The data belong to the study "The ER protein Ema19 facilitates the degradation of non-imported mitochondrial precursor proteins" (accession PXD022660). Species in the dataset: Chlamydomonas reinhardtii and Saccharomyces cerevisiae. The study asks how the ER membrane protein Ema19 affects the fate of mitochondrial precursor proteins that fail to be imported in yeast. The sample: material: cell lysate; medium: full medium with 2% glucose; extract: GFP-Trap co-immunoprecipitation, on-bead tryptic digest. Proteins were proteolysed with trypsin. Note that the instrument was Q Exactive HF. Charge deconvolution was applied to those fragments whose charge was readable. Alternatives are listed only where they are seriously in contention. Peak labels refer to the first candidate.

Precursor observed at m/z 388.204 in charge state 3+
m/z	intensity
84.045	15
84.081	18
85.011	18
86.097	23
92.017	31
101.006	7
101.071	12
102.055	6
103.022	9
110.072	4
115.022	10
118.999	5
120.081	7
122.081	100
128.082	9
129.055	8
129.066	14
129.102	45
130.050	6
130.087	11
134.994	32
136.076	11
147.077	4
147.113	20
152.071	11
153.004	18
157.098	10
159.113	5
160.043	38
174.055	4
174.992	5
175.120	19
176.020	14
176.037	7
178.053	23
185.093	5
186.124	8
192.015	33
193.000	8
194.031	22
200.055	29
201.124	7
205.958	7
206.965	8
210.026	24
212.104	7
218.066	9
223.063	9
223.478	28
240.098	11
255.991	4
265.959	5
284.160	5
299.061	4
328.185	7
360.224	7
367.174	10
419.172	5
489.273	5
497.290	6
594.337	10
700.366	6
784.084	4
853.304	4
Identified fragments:
- 129.102: y1-H2O
- 147.113: y1
- 84.081: imm. K-NH3
- 84.045: imm. Q-NH3
- 101.071: a1
- 130.087: y1-NH3
- 240.098: b2-NH3
- 367.174: b3-H2O
- 594.337: y5
- 360.224: y3
- 497.290: y4
- 110.072: imm. H
Ranked matches:
1) QQQPSPHNVK (0.90)
Formula: C49H79N17O16 | Explained intensity: 19% | Bonds covered: 4 of 9 | Neutral mass: 1161.590 Da